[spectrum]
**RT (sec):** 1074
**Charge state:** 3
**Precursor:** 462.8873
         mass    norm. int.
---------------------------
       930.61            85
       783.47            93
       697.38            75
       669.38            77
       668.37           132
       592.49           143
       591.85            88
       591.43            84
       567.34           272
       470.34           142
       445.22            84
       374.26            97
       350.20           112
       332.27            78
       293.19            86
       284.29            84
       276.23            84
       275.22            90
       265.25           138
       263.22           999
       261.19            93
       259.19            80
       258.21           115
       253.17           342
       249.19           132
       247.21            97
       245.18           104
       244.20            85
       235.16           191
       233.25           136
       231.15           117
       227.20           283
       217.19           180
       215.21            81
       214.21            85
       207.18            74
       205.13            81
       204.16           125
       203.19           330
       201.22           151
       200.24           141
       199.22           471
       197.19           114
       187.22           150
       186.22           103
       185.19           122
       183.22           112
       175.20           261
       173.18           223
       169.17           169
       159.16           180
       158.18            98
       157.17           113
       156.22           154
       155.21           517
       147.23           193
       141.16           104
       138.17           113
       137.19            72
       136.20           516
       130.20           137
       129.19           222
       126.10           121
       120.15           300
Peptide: VMPEFDTPGHTR (99%)
Mods: none
Elemental formula: C60H91N17O19S
Explained intensity: 18%
Source protein: Beta-hexosaminidase (LOC726818, A0A7M7GQ31)
Position in protein: 298-309
Species: Apis mellifera
Marked peaks:
203.19  a2
120.15  immonium F
567.34  y5
175.20  y1
470.34  y4
668.37  y6
231.15  b2
258.21  y2-H2O
783.47  y7
930.61  y8
207.18  y3²⁺

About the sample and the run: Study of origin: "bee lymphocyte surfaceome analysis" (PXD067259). Sample organism: Apis mellifera. Recorded for this sample: material: hemocytes; extract: cell-surface tryptic shaving peptides. The protein sample was treated with trypsin for digestion. MS/MS on Orbitrap Exploris 240, fragmentation by HCD. Fragment m/z values are accurate only to about 0.5.